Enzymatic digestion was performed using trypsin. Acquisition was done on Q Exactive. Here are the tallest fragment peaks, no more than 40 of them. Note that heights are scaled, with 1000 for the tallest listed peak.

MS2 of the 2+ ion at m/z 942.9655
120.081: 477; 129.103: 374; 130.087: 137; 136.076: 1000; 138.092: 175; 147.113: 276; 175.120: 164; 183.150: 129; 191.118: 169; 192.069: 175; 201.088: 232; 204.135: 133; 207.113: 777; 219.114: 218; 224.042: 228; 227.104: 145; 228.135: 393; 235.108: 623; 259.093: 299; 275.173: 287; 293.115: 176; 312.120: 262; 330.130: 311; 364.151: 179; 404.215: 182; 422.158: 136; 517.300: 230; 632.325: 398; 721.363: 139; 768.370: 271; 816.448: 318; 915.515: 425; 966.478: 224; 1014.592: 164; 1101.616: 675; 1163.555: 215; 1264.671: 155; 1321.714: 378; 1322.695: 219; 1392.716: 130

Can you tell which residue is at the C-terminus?
Lysine, symbol K.

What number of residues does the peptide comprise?
The peptide has 18 residues.

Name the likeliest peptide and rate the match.
AYEEAGYSVVAIDLEAGK [confident]

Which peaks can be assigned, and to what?
147.113: y1 | 204.135: y2 | 275.173: y3 | 404.215: y4 | 517.300: y5 | 632.325: y6 | 816.448: y8 | 915.515: y9 | 1014.592: y10 | 1101.616: y11 | 1264.671: y12 | 1321.714: y13 | 235.108: b2 | 364.151: b3 | 129.103: y1-H2O | 130.087: y1-NH3 | 207.113: a2 | 201.088: int. EA | 259.093: int. EE | 293.115: int. YE | 312.120: int. EEA-H2O | 330.130: int. EEA | 422.158: int. YEE | 136.076: Y immonium